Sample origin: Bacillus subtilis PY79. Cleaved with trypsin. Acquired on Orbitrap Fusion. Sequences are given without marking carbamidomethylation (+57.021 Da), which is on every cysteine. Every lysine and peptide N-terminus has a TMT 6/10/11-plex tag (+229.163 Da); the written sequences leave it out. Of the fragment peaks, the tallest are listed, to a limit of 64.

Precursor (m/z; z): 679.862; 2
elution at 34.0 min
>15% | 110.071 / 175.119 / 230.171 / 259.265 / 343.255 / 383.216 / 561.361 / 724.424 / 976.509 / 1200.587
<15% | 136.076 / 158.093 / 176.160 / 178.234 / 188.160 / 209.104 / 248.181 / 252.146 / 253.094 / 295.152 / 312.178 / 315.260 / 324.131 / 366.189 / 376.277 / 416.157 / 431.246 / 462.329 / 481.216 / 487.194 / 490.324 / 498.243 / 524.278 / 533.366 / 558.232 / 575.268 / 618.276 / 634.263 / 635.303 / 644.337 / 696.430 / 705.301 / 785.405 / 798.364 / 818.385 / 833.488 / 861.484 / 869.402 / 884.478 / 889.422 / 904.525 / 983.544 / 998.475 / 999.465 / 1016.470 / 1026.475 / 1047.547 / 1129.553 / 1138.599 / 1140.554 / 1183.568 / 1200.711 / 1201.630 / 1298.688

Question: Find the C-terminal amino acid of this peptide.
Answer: R, arginine.

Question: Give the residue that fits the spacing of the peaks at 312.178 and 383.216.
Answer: With a residue mass of 71.037, alanine (A) matches the gap of 71.038.

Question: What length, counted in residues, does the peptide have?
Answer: Residues: 9.

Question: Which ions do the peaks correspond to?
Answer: 175.119 y(1), 312.178 y(2), 383.216 y(3), 498.243 y(4), 635.303 y(5), 798.364 y(6), 869.402 y(7), 1016.470 y(8), 343.255 b(1), 490.324 b(2), 561.361 b(3), 724.424 b(4), 861.484 b(5), 431.246 b(5)++, 976.509 b(6), 1047.547 b(7), 524.278 b(7)++, 158.093 y(1)-NH3, 295.152 y(2)-NH3, 366.189 y(3)-NH3, 481.216 y(4)-NH3, 618.276 y(5)-NH3, 315.260 a(1), 462.329 a(2), 533.366 a(3), 696.430 a(4), 833.488 a(5), 209.104 internal AH, 253.094 internal HD, 324.131 internal HDA, 416.157 internal YHD, 487.194 internal AYHD, 110.071 imm(H), 136.076 imm(Y), 230.171 whole tag

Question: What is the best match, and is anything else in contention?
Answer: LFAYHDAHR - 99%

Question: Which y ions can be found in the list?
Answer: y1, y2, y3, y4, y5, y6, y7 and y8.

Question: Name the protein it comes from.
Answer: Vegetative catalase (katA, P26901), residues 334 to 342.

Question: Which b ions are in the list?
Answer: b1, b2, b3, b4, b5, b6 and b7.